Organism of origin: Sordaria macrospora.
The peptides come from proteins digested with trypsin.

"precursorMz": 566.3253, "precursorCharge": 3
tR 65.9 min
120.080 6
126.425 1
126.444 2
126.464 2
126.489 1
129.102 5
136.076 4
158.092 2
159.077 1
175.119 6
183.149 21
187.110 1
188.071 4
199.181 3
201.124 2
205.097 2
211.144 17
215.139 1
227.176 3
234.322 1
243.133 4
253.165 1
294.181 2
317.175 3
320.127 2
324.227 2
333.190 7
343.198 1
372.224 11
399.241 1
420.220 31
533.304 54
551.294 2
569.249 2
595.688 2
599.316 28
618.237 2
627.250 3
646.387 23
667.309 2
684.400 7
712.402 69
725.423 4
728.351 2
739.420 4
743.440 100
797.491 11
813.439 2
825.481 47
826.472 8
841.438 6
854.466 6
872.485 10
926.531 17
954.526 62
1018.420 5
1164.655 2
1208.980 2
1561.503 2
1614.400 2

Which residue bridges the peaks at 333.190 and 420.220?
Spacing 87.030 -> serine (S), residue mass 87.032.

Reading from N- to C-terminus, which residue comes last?
R, arginine.

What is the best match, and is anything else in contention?
* LREAELLEPLLSSAR | very strong, 99%

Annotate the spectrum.
158.092 y1-NH3 | 159.077 internal SA | 175.119 y1 | 183.149 internal PL-CO | 199.181 internal LL-CO | 201.124 internal LS | 211.144 internal PL | 215.139 internal EL-CO | 227.176 internal LL | 243.133 internal EL | 253.165 b2-NH3 | 324.227 internal PLL | 333.190 y3 | 372.224 y7 2+ | 420.220 y4 | 533.304 y5 | 599.316 b5 | 646.387 y6 | 684.400 a6 | 712.402 b6 | 725.423 y7-H2O | 743.440 y7 | 797.491 a7 | 825.481 b7 | 854.466 y8-H2O | 872.485 y8 | 926.531 a8 | 954.526 b8 | 1164.655 b10